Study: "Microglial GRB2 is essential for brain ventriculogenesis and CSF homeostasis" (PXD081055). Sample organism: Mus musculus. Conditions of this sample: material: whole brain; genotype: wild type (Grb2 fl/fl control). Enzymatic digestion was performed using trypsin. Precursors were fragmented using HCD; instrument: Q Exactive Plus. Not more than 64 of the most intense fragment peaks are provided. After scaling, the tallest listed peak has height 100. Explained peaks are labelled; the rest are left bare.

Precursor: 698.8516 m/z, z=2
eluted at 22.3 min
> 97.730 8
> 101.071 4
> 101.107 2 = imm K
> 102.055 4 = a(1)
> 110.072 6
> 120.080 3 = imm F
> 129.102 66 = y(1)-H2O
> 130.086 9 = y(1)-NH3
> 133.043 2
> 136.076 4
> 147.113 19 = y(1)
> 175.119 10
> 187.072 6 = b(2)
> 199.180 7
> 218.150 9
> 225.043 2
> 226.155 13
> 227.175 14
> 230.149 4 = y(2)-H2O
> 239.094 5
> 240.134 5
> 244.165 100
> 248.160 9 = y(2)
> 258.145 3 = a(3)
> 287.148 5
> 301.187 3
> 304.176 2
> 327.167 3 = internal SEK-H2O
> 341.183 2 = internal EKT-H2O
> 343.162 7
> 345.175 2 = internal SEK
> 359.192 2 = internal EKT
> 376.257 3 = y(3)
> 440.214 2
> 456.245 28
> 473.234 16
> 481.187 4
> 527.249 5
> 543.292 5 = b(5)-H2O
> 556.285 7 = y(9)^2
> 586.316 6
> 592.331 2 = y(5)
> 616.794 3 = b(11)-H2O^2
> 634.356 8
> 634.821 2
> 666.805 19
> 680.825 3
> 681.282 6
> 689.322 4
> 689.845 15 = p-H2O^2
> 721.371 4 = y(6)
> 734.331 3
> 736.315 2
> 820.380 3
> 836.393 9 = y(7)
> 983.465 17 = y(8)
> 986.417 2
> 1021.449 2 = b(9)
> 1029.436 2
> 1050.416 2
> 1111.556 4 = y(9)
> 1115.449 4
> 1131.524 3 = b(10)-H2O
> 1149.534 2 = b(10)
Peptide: EGVKFDESEKTK
Est. probability: 99%
Runners-up: n/a
Mods: none | Molecular formula: C60H97N15O23 | Monoisotopic mass: 1395.6882 Da | Precursor error: +0.3 ppm | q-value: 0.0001 | Species: Mus musculus | Precursor neutral mass: 1395.689 Da | Order not shown by the fragments: E1-G2, S8-E9